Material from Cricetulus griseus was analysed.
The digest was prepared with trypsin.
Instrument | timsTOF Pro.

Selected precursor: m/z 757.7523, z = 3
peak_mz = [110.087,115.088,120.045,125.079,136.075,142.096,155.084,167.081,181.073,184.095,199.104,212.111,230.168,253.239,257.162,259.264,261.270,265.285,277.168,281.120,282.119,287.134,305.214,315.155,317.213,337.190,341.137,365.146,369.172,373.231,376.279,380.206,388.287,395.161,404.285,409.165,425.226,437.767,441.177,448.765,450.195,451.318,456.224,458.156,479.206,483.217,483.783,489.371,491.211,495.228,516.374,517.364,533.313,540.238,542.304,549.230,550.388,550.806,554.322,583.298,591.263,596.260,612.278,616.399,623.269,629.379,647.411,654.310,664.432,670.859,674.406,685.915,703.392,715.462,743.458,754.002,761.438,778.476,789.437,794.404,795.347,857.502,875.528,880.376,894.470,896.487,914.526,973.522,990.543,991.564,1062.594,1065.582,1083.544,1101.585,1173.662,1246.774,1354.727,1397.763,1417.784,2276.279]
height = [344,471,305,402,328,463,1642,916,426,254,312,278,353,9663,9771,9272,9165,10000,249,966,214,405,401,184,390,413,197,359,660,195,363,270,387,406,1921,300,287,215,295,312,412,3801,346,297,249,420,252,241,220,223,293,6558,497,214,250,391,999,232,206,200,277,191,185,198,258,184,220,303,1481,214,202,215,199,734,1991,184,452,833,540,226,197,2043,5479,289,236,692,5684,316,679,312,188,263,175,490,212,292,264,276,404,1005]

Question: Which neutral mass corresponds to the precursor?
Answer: That works out to 2270.235 Da: (m/z − 1.00728) × 3.

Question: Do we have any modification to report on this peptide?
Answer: Yes, as follows: a TMTpro tag on the N-terminus and a TMTpro tag on K16.

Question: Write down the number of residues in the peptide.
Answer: 16 residues long.

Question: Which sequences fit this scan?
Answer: (tmtpro)-VIPENGPAAQDPNNVK(tmtpro)
Probability: 0.99
Alternative assignments: -

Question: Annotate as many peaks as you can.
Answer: 451.32 y1, 550.39 y2, 664.43 y3, 778.48 y4, 875.53 y5, 990.54 y6, 404.29 b1, 517.36 b2, 743.46 b4, 857.50 b5, 914.53 b6, 647.41 y3-NH3, 761.44 y4-NH3, 973.52 y6-NH3, 1101.59 y7-NH3, 550.81 y7-H2O^2, 670.86 y10-NH3^2, 1065.58 b8-NH3, 489.37 a2, 715.46 a4, 483.22 int PAAQD, 305.21 tag ion

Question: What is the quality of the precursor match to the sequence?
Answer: m/z calculated: 757.7578. Resulting error: -7.3 ppm.

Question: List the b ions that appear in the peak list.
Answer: b1, b2, b4, b5 and b6.

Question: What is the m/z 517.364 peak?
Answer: m/z 517.364 represents b2, namely the first 2 residues (VI), charge 1+.

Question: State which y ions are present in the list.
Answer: y1, y2, y3, y4, y5 and y6.